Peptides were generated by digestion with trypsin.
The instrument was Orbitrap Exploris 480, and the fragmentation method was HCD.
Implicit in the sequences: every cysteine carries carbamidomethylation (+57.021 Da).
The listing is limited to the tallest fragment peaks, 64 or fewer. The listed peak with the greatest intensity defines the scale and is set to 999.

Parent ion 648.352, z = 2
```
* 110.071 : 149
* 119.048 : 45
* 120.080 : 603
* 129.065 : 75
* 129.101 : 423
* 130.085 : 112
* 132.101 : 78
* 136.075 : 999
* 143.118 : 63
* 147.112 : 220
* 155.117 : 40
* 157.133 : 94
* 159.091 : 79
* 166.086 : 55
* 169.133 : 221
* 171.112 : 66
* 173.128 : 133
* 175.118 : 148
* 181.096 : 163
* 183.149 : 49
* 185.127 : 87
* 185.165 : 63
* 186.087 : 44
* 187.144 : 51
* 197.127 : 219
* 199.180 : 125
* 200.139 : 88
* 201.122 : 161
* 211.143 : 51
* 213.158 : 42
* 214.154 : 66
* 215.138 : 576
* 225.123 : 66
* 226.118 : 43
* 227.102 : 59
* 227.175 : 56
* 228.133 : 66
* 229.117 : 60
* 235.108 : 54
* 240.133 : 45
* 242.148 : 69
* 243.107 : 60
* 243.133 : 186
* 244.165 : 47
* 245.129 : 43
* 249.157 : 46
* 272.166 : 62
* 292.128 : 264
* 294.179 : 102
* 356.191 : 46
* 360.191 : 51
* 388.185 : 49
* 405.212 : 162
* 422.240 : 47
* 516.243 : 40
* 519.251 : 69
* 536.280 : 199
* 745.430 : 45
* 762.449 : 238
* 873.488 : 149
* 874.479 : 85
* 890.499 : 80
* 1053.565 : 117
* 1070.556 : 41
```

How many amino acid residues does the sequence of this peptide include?
Number of residues: 10.

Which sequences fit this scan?
EIYQLINQFK
ID confidence: 99%
Other contenders: none in contention

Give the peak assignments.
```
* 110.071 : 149 ?
* 119.048 : 45 ?
* 120.080 : 603 imm F
* 129.065 : 75 ?
* 129.101 : 423 y1-H2O
* 130.085 : 112 y1-NH3
* 132.101 : 78 ?
* 136.075 : 999 imm Y
* 143.118 : 63 ?
* 147.112 : 220 y1
* 155.117 : 40 ?
* 157.133 : 94 ?
* 159.091 : 79 ?
* 166.086 : 55 ?
* 169.133 : 221 ?
* 171.112 : 66 ?
* 173.128 : 133 ?
* 175.118 : 148 ?
* 181.096 : 163 ?
* 183.149 : 49 ?
* 185.127 : 87 ?
* 185.165 : 63 ?
* 186.087 : 44 ?
* 187.144 : 51 ?
* 197.127 : 219 ?
* 199.180 : 125 int. LI-CO
* 200.139 : 88 int. IN-CO
* 201.122 : 161 ?
* 211.143 : 51 ?
* 213.158 : 42 ?
* 214.154 : 66 int. QL-CO
* 215.138 : 576 a2
* 225.123 : 66 b2-H2O
* 226.118 : 43 ?
* 227.102 : 59 ?
* 227.175 : 56 int. LI
* 228.133 : 66 int. IN
* 229.117 : 60 ?
* 235.108 : 54 ?
* 240.133 : 45 ?
* 242.148 : 69 int. QL
* 243.107 : 60 int. NQ
* 243.133 : 186 b2
* 244.165 : 47 ?
* 245.129 : 43 ?
* 249.157 : 46 ?
* 272.166 : 62 ?
* 292.128 : 264 int. YQ
* 294.179 : 102 y2
* 356.191 : 46 int. INQ
* 360.191 : 51 ?
* 388.185 : 49 b3-H2O
* 405.212 : 162 y3-NH3
* 422.240 : 47 y3
* 516.243 : 40 b4-H2O
* 519.251 : 69 y4-NH3
* 536.280 : 199 y4
* 745.430 : 45 y6-NH3
* 762.449 : 238 y6
* 873.488 : 149 y7-NH3
* 874.479 : 85 ?
* 890.499 : 80 y7
* 1053.565 : 117 y8
* 1070.556 : 41 ?
```

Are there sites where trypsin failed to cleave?
Missed cleavages: none.